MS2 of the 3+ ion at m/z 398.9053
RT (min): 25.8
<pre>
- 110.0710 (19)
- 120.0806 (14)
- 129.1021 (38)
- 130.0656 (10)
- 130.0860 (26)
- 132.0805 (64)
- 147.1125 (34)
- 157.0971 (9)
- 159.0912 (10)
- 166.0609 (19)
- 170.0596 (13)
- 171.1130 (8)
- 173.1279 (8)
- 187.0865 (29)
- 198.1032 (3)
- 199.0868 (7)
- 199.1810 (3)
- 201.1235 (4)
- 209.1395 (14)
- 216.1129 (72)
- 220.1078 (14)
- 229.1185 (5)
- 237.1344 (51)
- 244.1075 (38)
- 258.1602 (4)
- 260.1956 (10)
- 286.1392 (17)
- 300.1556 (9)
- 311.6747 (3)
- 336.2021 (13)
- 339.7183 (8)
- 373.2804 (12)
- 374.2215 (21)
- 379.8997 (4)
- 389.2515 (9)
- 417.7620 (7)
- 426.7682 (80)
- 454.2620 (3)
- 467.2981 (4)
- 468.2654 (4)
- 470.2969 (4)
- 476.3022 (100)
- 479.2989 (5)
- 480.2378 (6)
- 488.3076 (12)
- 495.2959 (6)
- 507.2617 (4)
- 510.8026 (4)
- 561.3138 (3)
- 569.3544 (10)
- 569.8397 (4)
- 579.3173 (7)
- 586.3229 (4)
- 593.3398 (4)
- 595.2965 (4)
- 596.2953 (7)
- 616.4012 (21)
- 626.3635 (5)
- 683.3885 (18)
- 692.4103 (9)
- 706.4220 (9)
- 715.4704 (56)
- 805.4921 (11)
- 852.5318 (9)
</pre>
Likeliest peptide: GWVHVKDLLK
Est. probability: 99%
Mods: none; Formula: C57H91N15O13; Precursor error: +1.7 ppm; Share of listed intensity explained: 62%; Bonds covered: 9 of 9; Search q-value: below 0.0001; Protein's organism: Akkermansia muciniphila; Order not fixed by the main ion series: none
Ion assignments: Imm-H (110.0710), y1-H2O (129.1021), y1-NH3 (130.0860), y1 (147.1125), Imm-W (159.0912), DL-CO internal (201.1235), VH-CO internal (209.1395), a2 (216.1129), DL internal (229.1185), VH internal (237.1344), b2 (244.1075), y2 (260.1956), VHV internal (336.2021), y3 (373.2804), y9³⁺ (379.8997), y7-H2O²⁺ (417.7620), y7²⁺ (426.7682), y8-H2O²⁺ (467.2981), y4-H2O (470.2969), y8²⁺ (476.3022), b4 (480.2378), y4 (488.3076), y5 (616.4012), y6 (715.4704), y7 (852.5318)

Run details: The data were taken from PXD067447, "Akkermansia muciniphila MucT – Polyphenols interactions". Taxonomy: Akkermansia muciniphila ATCC BAA-835. Sample details: strain: MucT (ATCC BAA-835); material: cells; medium: basal medium; treatment: vehicle control; time: 21 h. Protein digestion was performed with trypsin. Precursors were fragmented using HCD; instrument: Orbitrap Exploris 480.